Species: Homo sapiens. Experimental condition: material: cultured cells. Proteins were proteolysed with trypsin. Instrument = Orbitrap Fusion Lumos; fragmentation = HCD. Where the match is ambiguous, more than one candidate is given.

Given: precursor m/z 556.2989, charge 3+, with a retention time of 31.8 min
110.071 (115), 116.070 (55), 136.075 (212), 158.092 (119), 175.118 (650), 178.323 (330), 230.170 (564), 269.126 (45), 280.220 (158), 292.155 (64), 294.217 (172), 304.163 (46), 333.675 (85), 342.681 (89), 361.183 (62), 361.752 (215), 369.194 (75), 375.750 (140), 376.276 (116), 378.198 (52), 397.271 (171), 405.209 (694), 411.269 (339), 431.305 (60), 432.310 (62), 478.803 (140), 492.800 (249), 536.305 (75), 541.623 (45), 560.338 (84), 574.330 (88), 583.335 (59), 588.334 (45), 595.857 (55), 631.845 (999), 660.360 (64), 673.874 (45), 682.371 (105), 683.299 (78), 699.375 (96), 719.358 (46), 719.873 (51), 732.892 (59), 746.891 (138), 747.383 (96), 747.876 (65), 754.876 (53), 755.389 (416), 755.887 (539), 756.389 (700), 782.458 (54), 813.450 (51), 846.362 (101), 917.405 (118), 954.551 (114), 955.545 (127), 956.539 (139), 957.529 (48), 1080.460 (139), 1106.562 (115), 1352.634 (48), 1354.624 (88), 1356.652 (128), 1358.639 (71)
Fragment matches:
136.075	immonium Y
158.092	y1-NH3
175.118	y1
230.170	tag ion
294.217	b1(2+)
304.163	y2
375.750	b2(2+)
405.209	y3
411.269	b3(2+)
492.800	b4(2+)
574.330	b5(2+)
631.845	b6(2+)
682.371	b7(2+)
683.299	y5
746.891	b8(2+)
846.362	y6
917.405	y7
1080.460	y8
Leading candidate: [+229.1629]-K[+229.1629]YAYYDTER (0.99)
Modifications: a TMT 6/10/11-plex tag on the N-terminus and a TMT 6/10/11-plex tag on K1
Calculated monoisotopic mass: 1665.8768 Da
Precursor mass error: -1.2 ppm
Backbone bonds with an ion: 8 of 8
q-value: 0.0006
Protein: Eukaryotic translation initiation factor 3 subunit F (EIF3F, O00303)
Residues: 238-246
Species: Homo sapiens
Measured neutral mass: 1665.875 Da
Termini: one end was not made by the enzyme
Order taken from the database: none